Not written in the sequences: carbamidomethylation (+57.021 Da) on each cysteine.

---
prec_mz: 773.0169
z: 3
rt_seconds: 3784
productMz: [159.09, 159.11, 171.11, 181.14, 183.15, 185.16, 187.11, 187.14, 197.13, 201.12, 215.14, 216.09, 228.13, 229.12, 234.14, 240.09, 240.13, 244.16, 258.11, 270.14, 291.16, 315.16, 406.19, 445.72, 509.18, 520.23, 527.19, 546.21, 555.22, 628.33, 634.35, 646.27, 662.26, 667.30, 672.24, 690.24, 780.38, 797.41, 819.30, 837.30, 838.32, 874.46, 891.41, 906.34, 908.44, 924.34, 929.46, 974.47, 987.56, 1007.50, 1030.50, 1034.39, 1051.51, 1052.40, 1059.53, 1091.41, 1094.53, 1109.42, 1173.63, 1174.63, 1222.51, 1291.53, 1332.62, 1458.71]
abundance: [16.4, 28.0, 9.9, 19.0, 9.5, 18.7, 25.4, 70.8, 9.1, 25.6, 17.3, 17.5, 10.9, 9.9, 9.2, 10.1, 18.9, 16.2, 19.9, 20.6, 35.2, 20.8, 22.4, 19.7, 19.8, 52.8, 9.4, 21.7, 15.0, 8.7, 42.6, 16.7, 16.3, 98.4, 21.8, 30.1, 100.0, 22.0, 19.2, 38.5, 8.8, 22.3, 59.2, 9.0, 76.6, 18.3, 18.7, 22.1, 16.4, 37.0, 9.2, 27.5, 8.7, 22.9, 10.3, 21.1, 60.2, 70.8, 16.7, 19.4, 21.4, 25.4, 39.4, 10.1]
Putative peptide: EMEHYFSQGLSVQLFNDGSK selected as M+1
Est. probability: 90%
Could also be: none close
Modifications: none
Formula: C102H150N26O34S
Theoretical neutral mass: 2315.0528 Da
Cleavages seen: 14 of 19
Measured neutral mass: 2316.029 Da (M+1 peak)
Residues the ladder does not order: E1-H4, F6-S7, S19-K20
Labelled peaks:
y2+: 234.14
y3+: 291.16
y4+: 406.19
y5+: 520.23
y6+: 667.30
y7+: 780.38
y8+: 908.44
y9+: 1007.50
y10+: 1094.53
b4+: 527.19
b5+: 690.24
b7+: 924.34
b8+: 1052.40
b9+: 1109.42
b9++: 555.22
b10+: 1222.51
y8-NH3+: 891.41
y8-H2O++: 445.72
b4-H2O+: 509.18
b5-H2O+: 672.24
b6-H2O+: 819.30
b7-H2O+: 906.34
b8-H2O+: 1034.39
b9-H2O+: 1091.41
b9-H2O++: 546.21
b11-H2O+: 1291.53
b11-H2O++: 646.27
a5+: 662.26
SV-CO internal: 159.11
GL internal: 171.11
SV internal: 187.11
LS internal: 201.12
SQ internal: 216.09
VQ internal: 228.13
SVQ internal: 315.16

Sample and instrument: Organism: Homo sapiens. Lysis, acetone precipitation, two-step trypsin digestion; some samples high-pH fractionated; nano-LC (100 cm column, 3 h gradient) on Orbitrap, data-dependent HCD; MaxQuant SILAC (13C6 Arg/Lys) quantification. Experimental condition: strain: HCA2-hTert; material: primary fibroblasts; genotype: wild type; treatment: heavy SILAC labeling (13C6 Arg, 13C6 Lys); time: 4 days of labeling; medium: SILAC MEM with 15% dialyzed FBS; setting: confluent quiescent culture; fraction: 5. For digestion, trypsin was used. The data were collected using HCD fragmentation.